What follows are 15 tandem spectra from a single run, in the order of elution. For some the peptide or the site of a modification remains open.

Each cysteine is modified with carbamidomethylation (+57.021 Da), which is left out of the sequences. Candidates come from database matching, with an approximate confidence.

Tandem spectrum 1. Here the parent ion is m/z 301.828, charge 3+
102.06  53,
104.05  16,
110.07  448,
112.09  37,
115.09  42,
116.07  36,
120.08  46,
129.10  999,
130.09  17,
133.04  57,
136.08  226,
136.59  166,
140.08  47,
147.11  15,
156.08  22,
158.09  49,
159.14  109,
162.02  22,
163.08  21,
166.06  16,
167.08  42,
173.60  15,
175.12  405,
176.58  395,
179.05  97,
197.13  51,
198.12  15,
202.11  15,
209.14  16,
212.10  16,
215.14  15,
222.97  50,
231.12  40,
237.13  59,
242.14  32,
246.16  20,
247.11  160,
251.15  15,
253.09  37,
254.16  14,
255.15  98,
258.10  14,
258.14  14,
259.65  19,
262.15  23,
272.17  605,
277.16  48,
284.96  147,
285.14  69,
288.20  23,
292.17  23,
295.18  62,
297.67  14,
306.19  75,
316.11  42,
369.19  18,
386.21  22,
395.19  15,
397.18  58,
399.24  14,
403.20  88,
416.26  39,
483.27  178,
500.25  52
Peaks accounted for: 102.06 a1, 112.09 imm(R-NH3), 136.08 imm(Y), 136.59 y2^2, 158.09 y1-NH3, 175.12 y1, 202.11 b3-H2O^2, 242.14 y4^2, 254.16 y2-H2O, 255.15 y2-NH3, 272.17 y2, 297.67 y5-NH3^2, 306.19 y5^2, 369.19 y3-NH3, 386.21 y3, 403.20 b3-H2O, 483.27 y4, 500.25 b4-H2O
Candidates:
  EYKPNPR | 90%
Explained intensity: 38%

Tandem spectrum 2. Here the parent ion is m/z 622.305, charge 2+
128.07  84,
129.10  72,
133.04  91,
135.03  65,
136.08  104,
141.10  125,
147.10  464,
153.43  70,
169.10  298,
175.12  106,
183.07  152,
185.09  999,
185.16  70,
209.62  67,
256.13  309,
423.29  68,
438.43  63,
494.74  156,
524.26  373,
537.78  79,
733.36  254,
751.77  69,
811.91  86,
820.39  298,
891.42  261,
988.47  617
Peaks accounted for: 141.10 internal AP-CO, 169.10 internal AP, 175.12 y1, 185.09 b2, 256.13 b3, 494.74 y11^2, 733.36 y8, 820.39 y9, 891.42 y10, 988.47 y11
Candidates:
  [+42.0106]-AAAPASSASAAGNR | 90%
Explained intensity: 63%

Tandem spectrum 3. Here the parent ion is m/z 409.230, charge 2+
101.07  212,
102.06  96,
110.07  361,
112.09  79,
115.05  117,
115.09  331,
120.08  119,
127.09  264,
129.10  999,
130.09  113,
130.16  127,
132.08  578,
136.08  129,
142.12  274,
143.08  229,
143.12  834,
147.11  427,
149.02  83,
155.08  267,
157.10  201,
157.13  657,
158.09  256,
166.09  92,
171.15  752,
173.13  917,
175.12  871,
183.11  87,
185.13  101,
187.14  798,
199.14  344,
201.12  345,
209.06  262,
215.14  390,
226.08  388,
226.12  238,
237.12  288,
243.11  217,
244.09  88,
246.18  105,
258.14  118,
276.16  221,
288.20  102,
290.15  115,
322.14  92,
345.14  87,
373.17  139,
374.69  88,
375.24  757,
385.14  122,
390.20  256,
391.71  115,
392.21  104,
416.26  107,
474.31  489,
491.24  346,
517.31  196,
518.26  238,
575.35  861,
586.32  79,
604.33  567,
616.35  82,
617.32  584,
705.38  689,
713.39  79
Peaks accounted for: 101.07 imm(Q), 112.09 imm(R-NH3), 158.09 y1-NH3, 175.12 y1, 226.08 b2-NH3, 243.11 b2, 288.20 y2, 375.24 y3, 474.31 y4, 575.35 y5
Candidates:
  NQTVSLR | 90%
Explained intensity: 22%

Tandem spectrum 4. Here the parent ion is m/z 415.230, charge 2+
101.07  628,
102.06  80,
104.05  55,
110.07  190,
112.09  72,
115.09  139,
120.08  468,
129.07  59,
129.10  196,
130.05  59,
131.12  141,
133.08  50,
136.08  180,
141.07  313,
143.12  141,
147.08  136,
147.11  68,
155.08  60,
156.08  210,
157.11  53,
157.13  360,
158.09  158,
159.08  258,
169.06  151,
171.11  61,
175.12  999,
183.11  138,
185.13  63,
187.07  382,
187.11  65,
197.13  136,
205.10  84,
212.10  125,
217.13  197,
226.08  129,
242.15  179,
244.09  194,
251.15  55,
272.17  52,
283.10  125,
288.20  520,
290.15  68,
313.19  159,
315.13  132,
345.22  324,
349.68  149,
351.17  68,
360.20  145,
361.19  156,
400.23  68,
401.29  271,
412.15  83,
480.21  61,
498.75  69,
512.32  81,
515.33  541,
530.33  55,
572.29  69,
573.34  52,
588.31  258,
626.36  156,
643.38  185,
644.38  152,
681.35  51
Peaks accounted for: 101.07 imm(Q), 112.09 imm(R-NH3), 157.11 y1-H2O, 158.09 y1-NH3, 159.08 a2, 169.06 b2-H2O, 175.12 y1, 187.07 b2, 242.15 internal AGL, 288.20 y2, 315.13 b3, 345.22 y3, 515.33 y5, 626.36 y6-NH3, 643.38 y6
Candidates:
  ADQVAGLR | 60%

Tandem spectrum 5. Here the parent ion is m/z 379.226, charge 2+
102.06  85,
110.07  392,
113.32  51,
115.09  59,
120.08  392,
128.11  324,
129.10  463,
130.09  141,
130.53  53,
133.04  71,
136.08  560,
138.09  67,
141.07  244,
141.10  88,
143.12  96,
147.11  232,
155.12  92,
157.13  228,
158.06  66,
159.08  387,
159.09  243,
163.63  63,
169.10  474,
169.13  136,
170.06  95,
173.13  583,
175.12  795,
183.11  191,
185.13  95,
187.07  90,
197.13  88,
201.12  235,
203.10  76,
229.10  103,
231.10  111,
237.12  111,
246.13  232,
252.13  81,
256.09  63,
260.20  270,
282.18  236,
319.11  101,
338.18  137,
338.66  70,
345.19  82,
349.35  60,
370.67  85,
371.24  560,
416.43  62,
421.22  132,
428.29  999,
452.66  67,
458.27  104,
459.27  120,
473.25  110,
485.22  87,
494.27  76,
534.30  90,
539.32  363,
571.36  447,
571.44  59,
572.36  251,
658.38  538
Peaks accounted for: no assignments
Candidates: unassigned

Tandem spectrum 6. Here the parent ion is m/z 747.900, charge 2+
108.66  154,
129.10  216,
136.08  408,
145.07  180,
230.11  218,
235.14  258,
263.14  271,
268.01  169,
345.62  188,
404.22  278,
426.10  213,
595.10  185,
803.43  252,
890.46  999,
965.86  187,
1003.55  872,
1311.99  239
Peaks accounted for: 136.08 imm(Y), 230.11 internal TQ, 235.14 a2, 263.14 b2, 404.22 y3, 803.43 y7, 890.46 y8, 1003.55 y9
Candidates:
  VYTQLSTANITQR | 90%
Explained intensity: 67% | Source protein: Cleavage and polyadenylation specificity factor, 73 kDa subunit, putative, expressed (LOC_Os03g63590, Q84JJ2) | Protein's organism: Oryza sativa

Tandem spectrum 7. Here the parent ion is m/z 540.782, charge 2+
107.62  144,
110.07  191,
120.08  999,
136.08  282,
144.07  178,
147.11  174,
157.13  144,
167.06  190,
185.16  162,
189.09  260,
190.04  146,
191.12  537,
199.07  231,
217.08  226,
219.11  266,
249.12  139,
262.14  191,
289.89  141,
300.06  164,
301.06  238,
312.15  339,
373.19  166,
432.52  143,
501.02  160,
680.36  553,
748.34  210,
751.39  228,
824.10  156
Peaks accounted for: 120.08 imm(F), 147.11 y1, 189.09 a2, 191.12 internal AF-CO, 199.07 b2-H2O, 217.08 b2, 219.11 internal AF, 249.12 internal FT, 262.14 y2, 312.15 b3-H2O, 680.36 y6, 751.39 y7
Candidates:
  DTLAFTAVDK | 90%
Explained intensity: 60%

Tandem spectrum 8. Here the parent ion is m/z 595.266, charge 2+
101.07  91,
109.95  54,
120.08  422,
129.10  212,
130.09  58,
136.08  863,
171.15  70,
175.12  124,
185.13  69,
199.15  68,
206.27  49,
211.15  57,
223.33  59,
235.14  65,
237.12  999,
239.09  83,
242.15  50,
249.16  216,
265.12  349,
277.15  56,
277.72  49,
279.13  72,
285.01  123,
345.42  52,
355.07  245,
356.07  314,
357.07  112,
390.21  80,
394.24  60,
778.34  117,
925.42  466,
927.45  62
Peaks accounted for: 120.08 imm(F), 136.08 imm(Y), 175.12 y1, 237.12 a2, 265.12 b2, 390.21 y3, 925.42 y7
Candidates:
  TYFSWDNTR | 55%

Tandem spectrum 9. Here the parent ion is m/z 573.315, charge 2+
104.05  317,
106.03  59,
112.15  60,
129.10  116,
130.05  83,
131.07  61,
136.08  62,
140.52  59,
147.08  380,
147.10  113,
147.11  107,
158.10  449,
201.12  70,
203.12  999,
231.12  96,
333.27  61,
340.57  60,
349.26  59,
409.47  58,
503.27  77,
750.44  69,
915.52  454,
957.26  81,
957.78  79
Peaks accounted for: no assignments
Candidates: unidentified

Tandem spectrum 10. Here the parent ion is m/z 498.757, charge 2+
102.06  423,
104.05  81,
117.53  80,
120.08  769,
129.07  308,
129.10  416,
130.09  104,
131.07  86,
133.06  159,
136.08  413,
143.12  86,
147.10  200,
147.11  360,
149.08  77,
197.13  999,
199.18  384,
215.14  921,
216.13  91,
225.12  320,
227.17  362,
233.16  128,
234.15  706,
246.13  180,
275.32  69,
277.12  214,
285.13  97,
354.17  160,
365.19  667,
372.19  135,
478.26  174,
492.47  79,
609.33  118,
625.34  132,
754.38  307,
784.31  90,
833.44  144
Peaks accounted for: 102.06 a1, 104.05 imm(M), 120.08 imm(F), 129.10 y1-H2O, 130.09 y1-NH3, 147.11 y1, 215.14 a2, 216.13 y2-H2O, 225.12 b2-H2O, 234.15 y2, 277.12 internal EF, 354.17 b3-H2O, 365.19 y3, 478.26 y4, 625.34 y5, 754.38 y6
Candidates:
  EIEFIMSK | 98%
Explained intensity: 58% | Source protein: Ribulose bisphosphate carboxylase small subunit, chloroplastic (RBCS, Q67UV8) | Protein's organism: Oryza sativa

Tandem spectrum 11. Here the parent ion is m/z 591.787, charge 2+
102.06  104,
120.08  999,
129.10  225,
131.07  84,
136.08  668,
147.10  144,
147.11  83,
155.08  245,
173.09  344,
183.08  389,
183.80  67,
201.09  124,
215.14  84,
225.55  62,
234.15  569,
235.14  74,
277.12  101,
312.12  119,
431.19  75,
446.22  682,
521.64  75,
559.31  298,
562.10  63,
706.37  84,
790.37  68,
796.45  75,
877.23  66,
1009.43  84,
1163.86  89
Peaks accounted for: 102.06 a1, 120.08 imm(F), 129.10 y1-H2O, 147.11 y1, 173.09 a2, 183.08 b2-H2O, 201.09 b2, 234.15 y2, 277.12 internal EF, 312.12 b3-H2O, 446.22 y4, 559.31 y5, 706.37 y6
Candidates:
  EAEFFIPDSK | 98%
Explained intensity: 67% | Source protein: methionine S-methyltransferase (Os05g0105000, Q65XI9) | Protein's organism: Oryza sativa

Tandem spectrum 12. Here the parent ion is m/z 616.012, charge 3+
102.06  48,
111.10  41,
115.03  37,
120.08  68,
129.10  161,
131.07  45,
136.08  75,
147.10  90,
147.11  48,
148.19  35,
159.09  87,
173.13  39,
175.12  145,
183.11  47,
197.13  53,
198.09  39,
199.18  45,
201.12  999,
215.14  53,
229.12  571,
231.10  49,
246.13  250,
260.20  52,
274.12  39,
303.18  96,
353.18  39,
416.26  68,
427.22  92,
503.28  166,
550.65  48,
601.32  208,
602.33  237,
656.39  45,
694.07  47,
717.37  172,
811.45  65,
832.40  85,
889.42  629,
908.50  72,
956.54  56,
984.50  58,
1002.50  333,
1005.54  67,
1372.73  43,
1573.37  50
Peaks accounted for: 102.06 imm(E), 129.10 y1-H2O, 147.11 y1, 173.13 a2, 183.11 b2-H2O, 201.12 b2, 260.20 y2, 503.28 y9^2, 601.32 y5, 811.45 y7, 908.50 y8, 1005.54 y9
Candidates:
  ISPVTEITPPPIPEDLK | 90%
Explained intensity: 34%

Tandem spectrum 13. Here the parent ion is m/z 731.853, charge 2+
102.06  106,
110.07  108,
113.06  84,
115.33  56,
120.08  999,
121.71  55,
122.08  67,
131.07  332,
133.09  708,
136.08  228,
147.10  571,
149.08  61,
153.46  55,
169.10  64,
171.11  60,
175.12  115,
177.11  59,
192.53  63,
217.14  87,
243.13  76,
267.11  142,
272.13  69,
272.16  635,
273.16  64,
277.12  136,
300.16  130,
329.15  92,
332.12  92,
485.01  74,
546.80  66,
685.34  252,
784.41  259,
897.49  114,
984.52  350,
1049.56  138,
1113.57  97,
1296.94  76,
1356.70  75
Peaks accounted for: 102.06 imm(E), 110.07 imm(H), 120.08 imm(F), 175.12 y1, 332.12 b3-H2O, 685.34 y5, 784.41 y6, 897.49 y7, 984.52 y8, 1113.57 y9
Candidates:
  DSFESLVMEHIR | 95%
Explained intensity: 37%

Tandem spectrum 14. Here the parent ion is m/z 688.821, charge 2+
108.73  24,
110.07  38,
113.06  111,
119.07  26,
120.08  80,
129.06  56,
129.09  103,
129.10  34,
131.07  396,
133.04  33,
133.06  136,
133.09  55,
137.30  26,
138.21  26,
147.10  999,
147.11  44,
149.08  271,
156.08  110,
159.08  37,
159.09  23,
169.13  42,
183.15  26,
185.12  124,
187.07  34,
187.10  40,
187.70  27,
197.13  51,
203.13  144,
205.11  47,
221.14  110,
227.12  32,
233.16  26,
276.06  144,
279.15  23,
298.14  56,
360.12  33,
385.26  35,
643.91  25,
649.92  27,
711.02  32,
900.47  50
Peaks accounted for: no assignments
Candidates: unknown

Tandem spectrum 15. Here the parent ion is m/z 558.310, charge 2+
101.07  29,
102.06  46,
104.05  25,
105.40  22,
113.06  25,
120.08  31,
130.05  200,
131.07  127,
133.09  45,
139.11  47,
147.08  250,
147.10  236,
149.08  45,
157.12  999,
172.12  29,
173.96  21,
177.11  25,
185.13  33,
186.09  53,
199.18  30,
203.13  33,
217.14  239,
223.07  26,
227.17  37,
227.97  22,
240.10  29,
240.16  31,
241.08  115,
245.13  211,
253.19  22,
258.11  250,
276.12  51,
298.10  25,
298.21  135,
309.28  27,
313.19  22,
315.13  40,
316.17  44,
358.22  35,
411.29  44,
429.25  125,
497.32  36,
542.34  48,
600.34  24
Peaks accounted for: 101.07 imm(Q), 102.06 imm(E), 104.05 imm(M), 130.05 y1-NH3, 147.08 y1, 217.14 a2, 245.13 b2, 258.11 y2-H2O, 276.12 y2, 298.21 internal LLA, 315.13 internal GQE, 358.22 b3, 411.29 internal LLAL, 429.25 b4, 542.34 b5
Candidates:
  MLLALLGQEQ | 85%
Explained intensity: 43%

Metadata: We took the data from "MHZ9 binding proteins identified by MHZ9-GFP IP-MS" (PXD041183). Organism of origin: Oryza sativa. Proteins were subjected to digestion with trypsin. Measured on Q Exactive.